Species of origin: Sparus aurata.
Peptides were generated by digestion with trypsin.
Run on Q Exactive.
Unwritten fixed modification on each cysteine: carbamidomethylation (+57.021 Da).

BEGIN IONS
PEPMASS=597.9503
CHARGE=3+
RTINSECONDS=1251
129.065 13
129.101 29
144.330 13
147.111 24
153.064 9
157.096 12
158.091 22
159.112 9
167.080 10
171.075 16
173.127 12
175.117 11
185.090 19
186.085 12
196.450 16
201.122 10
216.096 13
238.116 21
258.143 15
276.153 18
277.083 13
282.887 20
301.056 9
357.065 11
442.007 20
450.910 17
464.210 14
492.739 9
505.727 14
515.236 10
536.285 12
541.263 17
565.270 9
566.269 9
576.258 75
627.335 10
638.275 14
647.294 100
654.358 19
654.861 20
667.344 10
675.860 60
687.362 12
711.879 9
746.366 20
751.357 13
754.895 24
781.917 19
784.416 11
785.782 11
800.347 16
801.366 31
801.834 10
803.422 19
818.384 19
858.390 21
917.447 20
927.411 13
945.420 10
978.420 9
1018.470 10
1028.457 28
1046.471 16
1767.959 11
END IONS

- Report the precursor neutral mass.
  It is 1790.829 Da, since (m/z − 1.00728) × 3 gives that value.

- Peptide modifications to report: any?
  No modification to report.

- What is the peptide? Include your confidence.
  VTERDAEGSTVAGGGEEK
ID confidence: 0.99

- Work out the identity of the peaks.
  129.101 [y1-H2O], 147.111 [y1], 173.127 [a2], 186.085 [int. AGG], 201.122 [b2], 258.143 [y2-H2O], 276.153 [y2], 464.210 [b9-H2O++], 576.258 [y6], 647.294 [y7], 746.366 [y8], 801.366 [b7], 858.390 [b8], 927.411 [b9-H2O], 945.420 [b9], 1018.470 [a10], 1028.457 [b10-H2O], 1046.471 [b10]